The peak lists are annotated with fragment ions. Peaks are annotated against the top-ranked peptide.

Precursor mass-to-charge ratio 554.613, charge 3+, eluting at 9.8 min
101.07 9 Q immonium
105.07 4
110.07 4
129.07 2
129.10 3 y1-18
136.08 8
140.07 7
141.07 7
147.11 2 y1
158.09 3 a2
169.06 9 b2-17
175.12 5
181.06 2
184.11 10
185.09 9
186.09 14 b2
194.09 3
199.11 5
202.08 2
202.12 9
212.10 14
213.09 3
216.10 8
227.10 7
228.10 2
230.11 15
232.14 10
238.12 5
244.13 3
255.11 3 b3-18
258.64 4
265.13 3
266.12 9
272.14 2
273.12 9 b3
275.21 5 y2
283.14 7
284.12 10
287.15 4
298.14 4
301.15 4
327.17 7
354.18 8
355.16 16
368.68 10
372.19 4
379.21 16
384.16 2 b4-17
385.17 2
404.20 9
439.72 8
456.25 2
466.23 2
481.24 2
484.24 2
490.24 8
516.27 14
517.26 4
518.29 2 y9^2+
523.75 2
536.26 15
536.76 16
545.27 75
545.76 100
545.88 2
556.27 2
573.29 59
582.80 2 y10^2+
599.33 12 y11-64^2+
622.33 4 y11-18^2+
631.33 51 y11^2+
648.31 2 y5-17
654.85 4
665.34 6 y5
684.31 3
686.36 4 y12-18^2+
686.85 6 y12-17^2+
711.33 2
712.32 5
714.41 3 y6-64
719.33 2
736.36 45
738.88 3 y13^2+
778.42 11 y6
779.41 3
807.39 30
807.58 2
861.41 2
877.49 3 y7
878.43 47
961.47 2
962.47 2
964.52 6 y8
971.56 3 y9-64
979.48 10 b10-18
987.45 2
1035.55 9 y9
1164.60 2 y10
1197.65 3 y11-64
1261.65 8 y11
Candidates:
1. ANSQPEASVLQM(+15.99)DKK (confident)
PTMs: oxidation on M12
Molecular formula: C68H116N20O26S
Calculated monoisotopic mass: 1660.8090 Da
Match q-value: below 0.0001
Organism: Acididesulfobacillus acetoxydans
Neutral mass: 1660.817 Da
Probably mixed in: QTAAYGHFGR, 2+, precursor 554.27. Ions: 175.12 -> y1, 230.11 -> b2, 232.14 -> y2, 301.15 -> b3, 372.19 -> b4, 379.21 -> y3, 516.27 -> y4, 573.29 -> y5, 736.36 -> y6, 807.39 -> y7, 878.43 -> y8

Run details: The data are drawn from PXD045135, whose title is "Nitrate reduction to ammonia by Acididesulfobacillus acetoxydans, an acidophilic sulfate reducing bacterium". In terms of species, the sample is from Acididesulfobacillus acetoxydans. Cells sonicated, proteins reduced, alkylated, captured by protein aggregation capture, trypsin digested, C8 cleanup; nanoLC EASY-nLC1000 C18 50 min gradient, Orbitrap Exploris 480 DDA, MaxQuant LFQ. The sample: strain: DSM 29876; material: cells; medium: anoxic basal medium with glycerol and yeast extract; time: mid-exponential phase; treatment: nitrate as electron acceptor (20 mM nitrate). Digestion: trypsin. Spectra were recorded on Orbitrap Exploris 480 using HCD fragmentation.